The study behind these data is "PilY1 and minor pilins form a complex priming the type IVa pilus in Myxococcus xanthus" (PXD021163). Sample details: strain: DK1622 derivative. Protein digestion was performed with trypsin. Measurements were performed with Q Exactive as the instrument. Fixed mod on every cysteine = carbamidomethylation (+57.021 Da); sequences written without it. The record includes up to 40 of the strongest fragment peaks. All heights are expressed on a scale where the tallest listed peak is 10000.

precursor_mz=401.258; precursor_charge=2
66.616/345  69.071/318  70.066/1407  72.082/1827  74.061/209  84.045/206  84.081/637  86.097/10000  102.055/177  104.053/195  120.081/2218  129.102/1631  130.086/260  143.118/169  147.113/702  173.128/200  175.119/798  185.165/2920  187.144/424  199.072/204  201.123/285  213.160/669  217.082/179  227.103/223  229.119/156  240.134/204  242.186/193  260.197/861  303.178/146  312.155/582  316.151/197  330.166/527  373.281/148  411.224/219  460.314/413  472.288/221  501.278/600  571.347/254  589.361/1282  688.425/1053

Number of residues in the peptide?
It contains 7 residues.

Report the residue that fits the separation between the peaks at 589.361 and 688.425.
A residue mass of 99.068, that of valine (V), matches the observed gap of 99.064.

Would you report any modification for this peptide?
No, there is none to report.

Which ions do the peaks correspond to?
72.082 [immonium V]; 84.045 [immonium E-H2O]; 84.081 [immonium K-NH3]; 86.097 [immonium L/I]; 102.055 [immonium E]; 129.102 [y1-H2O]; 130.086 [y1-NH3]; 147.113 [y1]; 173.128 [SL-CO internal]; 185.165 [a2]; 199.072 [ES-H2O internal]; 201.123 [SL internal]; 213.160 [b2]; 217.082 [ES internal]; 229.119 [VE internal]; 242.186 [y2-H2O]; 260.197 [y2]; 312.155 [ESL-H2O internal]; 316.151 [VES internal]; 330.166 [ESL internal]; 373.281 [y3]; 411.224 [b4-H2O]; 460.314 [y4]; 571.347 [y5-H2O]; 589.361 [y5]; 688.425 [y6]

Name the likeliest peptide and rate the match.
IVESLLK - 0.99